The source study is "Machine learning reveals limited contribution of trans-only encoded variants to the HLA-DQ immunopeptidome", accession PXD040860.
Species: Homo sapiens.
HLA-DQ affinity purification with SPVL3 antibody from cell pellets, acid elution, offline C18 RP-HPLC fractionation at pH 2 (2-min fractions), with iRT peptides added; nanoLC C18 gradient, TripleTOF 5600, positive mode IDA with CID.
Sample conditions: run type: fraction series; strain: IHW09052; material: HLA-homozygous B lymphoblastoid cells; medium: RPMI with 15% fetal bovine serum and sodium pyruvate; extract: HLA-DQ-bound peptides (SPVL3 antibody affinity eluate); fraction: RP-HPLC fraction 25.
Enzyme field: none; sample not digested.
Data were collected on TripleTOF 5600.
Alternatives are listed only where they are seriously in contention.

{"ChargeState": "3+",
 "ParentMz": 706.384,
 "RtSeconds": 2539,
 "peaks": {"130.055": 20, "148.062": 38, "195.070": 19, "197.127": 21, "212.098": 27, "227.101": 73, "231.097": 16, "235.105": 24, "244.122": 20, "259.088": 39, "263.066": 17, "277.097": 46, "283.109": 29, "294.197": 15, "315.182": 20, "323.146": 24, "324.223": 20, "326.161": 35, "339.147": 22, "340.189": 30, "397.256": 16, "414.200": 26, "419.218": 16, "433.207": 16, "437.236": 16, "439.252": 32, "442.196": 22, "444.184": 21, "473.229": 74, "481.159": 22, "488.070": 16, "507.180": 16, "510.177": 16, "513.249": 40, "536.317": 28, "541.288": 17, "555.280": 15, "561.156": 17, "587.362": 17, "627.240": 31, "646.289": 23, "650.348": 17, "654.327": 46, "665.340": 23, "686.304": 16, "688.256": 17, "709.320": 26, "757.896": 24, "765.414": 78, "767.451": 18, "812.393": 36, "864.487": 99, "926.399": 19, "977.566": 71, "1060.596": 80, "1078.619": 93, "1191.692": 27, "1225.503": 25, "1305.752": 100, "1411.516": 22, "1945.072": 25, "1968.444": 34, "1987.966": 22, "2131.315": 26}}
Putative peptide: LPIPESQVITINPELPVEE - confident, 99%
PTMs: none
Formula: C96H157N21O32
Monoisotopic mass: 2116.1304 Da
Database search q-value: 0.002
Protein: 6-phosphogluconolactonase (PGLS, O95336)
Measured neutral mass: 2116.130 Da
Order not shown by the fragments: L1-I3, P4-Q7, P13-L15, P16-V17
Annotated peaks:
148.062 → y1
277.097 → y2
473.229 → y4
812.393 → y7
324.223 → b3
765.414 → b7
864.487 → b8
977.566 → b9
1078.619 → b10
1191.692 → b11
1305.752 → b12
130.055 → y1-H2O
259.088 → y2-H2O
1060.596 → b10-H2O
197.127 → PV internal
227.101 → PE internal
340.189 → IPE internal
437.236 → PIPE internal
439.252 → ELPV internal
442.196 → PESQ internal